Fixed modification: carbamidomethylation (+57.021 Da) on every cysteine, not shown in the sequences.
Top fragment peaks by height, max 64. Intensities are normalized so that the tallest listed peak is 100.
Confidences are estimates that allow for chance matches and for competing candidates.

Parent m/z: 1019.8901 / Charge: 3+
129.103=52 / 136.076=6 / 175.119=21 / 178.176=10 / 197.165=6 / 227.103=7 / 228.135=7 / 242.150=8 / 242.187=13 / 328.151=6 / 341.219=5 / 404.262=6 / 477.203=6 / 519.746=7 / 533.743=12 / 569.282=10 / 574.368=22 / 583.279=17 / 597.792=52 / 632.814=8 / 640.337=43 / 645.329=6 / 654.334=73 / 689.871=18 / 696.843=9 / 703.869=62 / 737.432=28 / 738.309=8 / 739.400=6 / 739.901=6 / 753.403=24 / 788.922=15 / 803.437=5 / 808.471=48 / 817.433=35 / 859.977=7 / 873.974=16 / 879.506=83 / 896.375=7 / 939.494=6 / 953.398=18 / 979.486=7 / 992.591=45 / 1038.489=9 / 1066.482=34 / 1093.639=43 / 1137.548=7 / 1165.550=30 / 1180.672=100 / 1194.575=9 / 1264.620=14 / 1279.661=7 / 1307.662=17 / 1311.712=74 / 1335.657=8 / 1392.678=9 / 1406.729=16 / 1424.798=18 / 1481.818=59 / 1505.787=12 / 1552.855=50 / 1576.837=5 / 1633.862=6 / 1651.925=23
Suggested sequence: KLPETGTHDSAGLVVAGLMSTLAAYGLTKR (99%)
PTMs: none
Elemental formula: C134H225N37O42S
Calculated monoisotopic mass: 3056.6329 Da
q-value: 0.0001
Neutral mass: 3056.648 Da
Explained peaks:
129.103=52 (?) / 136.076=6 (immonium Y) / 175.119=21 (y1) / 178.176=10 (?) / 197.165=6 (?) / 227.103=7 (PE internal) / 228.135=7 (VAG internal) / 242.150=8 (AGL internal) / 242.187=13 (b2) / 328.151=6 (PET internal) / 341.219=5 (AGLV internal) / 404.262=6 (y3) / 477.203=6 (?) / 519.746=7 (?) / 533.743=12 (?) / 569.282=10 (b11^2+) / 574.368=22 (y5) / 583.279=17 (?) / 597.792=52 (b12^2+) / 632.814=8 (?) / 640.337=43 (?) / 645.329=6 (b13-H2O^2+) / 654.334=73 (b13^2+) / 689.871=18 (?) / 696.843=9 (?) / 703.869=62 (b14^2+) / 737.432=28 (y6) / 738.309=8 (?) / 739.400=6 (?) / 739.901=6 (?) / 753.403=24 (b15^2+) / 788.922=15 (b16^2+) / 803.437=5 (?) / 808.471=48 (y7) / 817.433=35 (b17^2+) / 859.977=7 (?) / 873.974=16 (b18^2+) / 879.506=83 (y8) / 896.375=7 (?) / 939.494=6 (b19^2+) / 953.398=18 (?) / 979.486=7 (b9) / 992.591=45 (y9) / 1038.489=9 (?) / 1066.482=34 (?) / 1093.639=43 (y10) / 1137.548=7 (b11) / 1165.550=30 (?) / 1180.672=100 (y11) / 1194.575=9 (b12) / 1264.620=14 (?) / 1279.661=7 (a13) / 1307.662=17 (b13) / 1311.712=74 (y12) / 1335.657=8 (?) / 1392.678=9 (?) / 1406.729=16 (b14) / 1424.798=18 (y13) / 1481.818=59 (y14) / 1505.787=12 (b15) / 1552.855=50 (y15) / 1576.837=5 (b16) / 1633.862=6 (b17) / 1651.925=23 (y16)

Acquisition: Digestion: trypsin. How were the spectra acquired? On Orbitrap Fusion Lumos, using HCD.